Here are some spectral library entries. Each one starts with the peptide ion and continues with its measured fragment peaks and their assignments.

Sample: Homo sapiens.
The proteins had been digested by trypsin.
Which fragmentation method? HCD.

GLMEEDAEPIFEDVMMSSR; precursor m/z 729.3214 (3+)
101.072 6
102.056 15 Imm-E
104.054 39 Imm-M
116.072 13
120.082 94 Imm-F
136.077 7
143.119 29 a2
171.114 16 b2
175.120 13 y1
183.150 42 internal PI-CO
186.088 9
187.109 8
199.182 24
211.145 20 internal PI
227.178 10
245.079 8 internal ED
249.125 16 internal FE-CO
261.092 17 internal ME
262.153 10 y2
277.120 22 internal FE
299.172 10
302.156 11 b3
316.115 7 internal EDA
349.185 37 y3
390.135 7 internal MEE
392.147 29 internal FED
412.259 11
431.199 8 b4
480.226 57 y4
486.235 7
487.257 7 internal EPIF
505.163 9 internal MEED
542.228 6 b5-H2O
560.240 8 b5
574.202 8
602.287 27 internal PIFED
611.267 100 y5
613.265 16
617.284 7
656.312 17 y11^2
675.270 6 b6
705.244 8
710.335 35 y6
746.304 18 b7
747.438 7
762.391 8
825.365 71 y7
833.430 9
834.471 30
857.337 11 b8-H2O
875.347 40 b8
914.463 10
933.540 29
936.391 7 y8-H2O
954.405 54 y8
972.394 10 b9
1046.628 13
1085.486 22 b10
1101.476 70 y9
1107.491 9
1214.557 7 y10
1231.720 16
1311.613 18 y11
1313.612 7
Assignment confidence: high